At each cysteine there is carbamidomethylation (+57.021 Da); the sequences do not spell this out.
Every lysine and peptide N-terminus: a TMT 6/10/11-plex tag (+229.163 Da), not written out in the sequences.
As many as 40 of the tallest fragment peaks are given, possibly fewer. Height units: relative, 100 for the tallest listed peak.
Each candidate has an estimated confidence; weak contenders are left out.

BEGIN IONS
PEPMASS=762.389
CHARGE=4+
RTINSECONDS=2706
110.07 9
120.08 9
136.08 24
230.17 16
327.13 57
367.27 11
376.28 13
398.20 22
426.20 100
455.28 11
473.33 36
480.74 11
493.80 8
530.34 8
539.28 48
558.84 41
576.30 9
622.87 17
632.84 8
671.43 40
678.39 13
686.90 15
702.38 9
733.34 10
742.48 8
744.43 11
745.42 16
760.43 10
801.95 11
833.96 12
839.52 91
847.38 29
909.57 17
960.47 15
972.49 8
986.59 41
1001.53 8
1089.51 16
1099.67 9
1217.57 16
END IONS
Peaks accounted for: 376.28 -> y1; 367.27 -> y2^2; 530.34 -> y6^2; 558.84 -> y7^2; 622.87 -> y8^2; 686.90 -> y9^2; 760.43 -> y10^2; 833.96 -> y11^2; 733.34 -> b4; 847.38 -> b5; 960.47 -> b6; 1089.51 -> b7; 1217.57 -> b8; 678.39 -> y9-17^2; 801.95 -> y11-64^2; 327.13 -> GGPD internal; 120.08 -> F immonium; 136.08 -> Y immonium; 230.17 -> intact tag
Top hit: IDCDNLEQYFM(+15.99)QQGGGPDKK
Estimated confidence: 0.99
Also possible: none found
Elemental formula: C123[13C]12H211N30[15N]3O42S2; Intensity explained: 40%; Bond coverage: 13 of 19; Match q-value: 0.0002; Species: Rattus norvegicus; Precursor neutral mass: 3045.527 Da; Order taken from the database: I1-D4, G15-D18

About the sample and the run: Biological source: Rattus norvegicus. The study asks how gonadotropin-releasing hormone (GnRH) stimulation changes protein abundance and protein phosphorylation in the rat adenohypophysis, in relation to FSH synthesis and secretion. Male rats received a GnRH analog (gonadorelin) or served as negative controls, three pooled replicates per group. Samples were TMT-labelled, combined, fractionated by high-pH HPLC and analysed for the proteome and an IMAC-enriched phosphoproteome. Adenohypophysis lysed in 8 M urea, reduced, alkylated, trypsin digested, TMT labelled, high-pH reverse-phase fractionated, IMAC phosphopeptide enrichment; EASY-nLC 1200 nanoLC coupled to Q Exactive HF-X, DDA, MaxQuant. Peptides were produced with trypsin as the protease. MS2 fragmentation method: HCD.